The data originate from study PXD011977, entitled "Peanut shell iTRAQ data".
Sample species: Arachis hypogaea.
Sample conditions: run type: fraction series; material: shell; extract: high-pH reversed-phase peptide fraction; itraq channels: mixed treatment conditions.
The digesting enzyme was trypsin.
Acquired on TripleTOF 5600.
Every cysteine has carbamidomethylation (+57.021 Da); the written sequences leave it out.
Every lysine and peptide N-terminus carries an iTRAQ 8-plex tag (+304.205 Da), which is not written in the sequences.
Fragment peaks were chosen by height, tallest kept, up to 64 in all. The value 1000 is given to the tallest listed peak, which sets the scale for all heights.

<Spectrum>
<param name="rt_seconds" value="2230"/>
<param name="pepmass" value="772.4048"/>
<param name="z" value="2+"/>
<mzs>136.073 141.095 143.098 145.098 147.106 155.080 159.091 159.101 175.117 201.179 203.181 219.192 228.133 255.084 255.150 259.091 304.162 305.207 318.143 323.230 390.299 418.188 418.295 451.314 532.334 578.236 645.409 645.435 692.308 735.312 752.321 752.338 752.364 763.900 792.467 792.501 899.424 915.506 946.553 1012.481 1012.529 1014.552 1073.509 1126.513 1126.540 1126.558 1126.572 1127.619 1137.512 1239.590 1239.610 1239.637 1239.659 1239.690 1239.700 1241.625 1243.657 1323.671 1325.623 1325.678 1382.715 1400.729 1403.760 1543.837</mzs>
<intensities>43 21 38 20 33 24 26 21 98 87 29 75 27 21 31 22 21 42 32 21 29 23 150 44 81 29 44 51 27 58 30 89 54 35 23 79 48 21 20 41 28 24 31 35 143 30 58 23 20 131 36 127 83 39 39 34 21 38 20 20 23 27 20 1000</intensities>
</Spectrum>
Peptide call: LNLFPGYMER - 99%
Chemical formula: C64[13C]7H110N17[15N]O18S; Monoisotopic mass: 1542.8171 Da; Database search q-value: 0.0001; Residues whose order the peaks leave open: P5-G6, Y7-M8
Explained peaks:
136.073 immonium Y
175.117 y1
304.162 y2
318.143 int. PGY
390.299 a1
418.295 b1
532.334 b2
645.435 b3
735.312 y6-NH3
752.338 y6
763.900 parent-NH3^2
792.501 b4
899.424 y7
946.553 b6
1012.481 y8
1126.540 y9